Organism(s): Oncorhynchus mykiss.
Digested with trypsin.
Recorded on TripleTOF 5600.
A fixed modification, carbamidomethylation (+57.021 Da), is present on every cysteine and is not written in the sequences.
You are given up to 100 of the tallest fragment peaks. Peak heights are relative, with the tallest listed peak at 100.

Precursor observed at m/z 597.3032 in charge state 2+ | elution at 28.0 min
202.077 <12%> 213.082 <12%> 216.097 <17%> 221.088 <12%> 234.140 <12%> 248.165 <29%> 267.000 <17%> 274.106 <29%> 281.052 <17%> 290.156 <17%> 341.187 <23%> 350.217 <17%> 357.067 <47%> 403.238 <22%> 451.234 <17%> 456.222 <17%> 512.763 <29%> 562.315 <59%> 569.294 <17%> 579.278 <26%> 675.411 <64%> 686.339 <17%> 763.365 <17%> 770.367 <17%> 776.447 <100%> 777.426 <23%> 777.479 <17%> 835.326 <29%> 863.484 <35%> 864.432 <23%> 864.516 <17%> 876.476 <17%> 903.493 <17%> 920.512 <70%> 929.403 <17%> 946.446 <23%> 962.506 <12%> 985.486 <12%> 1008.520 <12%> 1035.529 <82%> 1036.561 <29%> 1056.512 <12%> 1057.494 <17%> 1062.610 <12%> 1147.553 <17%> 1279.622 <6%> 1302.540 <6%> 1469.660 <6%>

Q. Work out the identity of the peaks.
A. 562.315: y5, 675.411: y6 +L, 776.447: y7 +T, 863.484: y8 +S, 920.512: y9 +G, 1035.529: y10 +D, 274.106: b3 +SAD, 946.446: b10, 903.493: y9-NH3, 929.403: b10-NH3, 216.097: SQ internal

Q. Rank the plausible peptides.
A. SADGSTLSQVTK
Confidence in the match: 0.99

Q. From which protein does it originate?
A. Calponin-homology (CH) domain-containing protein (LOC110526722, A0A8K9VD94), residues 882 to 893; the same sequence is also encoded elsewhere (other genes: 4).

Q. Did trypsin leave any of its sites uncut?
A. No, none.

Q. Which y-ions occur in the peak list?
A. y5, y6, y7, y8, y9 and y10.

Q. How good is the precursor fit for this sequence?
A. The calculated m/z comes out at 597.3040, for an error of -1.4 ppm.